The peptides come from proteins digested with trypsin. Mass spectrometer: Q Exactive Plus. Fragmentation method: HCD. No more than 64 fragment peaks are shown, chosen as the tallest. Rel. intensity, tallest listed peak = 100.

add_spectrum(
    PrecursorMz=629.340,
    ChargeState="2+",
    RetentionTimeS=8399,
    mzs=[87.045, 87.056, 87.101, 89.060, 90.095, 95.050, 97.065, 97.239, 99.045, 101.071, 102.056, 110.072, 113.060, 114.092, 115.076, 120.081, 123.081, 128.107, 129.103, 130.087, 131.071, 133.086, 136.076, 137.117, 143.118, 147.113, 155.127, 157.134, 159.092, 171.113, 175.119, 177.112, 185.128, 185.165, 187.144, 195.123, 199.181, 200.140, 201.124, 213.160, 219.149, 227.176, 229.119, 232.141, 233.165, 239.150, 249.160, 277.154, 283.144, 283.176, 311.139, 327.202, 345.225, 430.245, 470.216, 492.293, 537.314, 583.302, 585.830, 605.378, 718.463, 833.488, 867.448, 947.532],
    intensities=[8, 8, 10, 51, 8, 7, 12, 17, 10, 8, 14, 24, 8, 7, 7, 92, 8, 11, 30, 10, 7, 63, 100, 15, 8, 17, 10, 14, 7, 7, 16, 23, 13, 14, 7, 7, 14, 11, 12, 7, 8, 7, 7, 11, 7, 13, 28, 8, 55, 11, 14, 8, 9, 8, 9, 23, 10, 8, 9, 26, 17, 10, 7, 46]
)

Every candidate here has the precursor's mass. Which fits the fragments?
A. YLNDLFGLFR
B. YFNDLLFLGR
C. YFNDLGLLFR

B. Matched b and y fragment ions: 3 for A, 9 for B and 6 for C.

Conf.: 90%
Identified fragments: y1 = 175.119; y2 = 232.141; y3 = 345.225; y4 = 492.293; y5 = 605.378; y6 = 718.463; y7 = 833.488; y8 = 947.532; b2 = 311.139; a2 = 283.144; imm N = 87.056; imm F = 120.081; imm Y = 136.076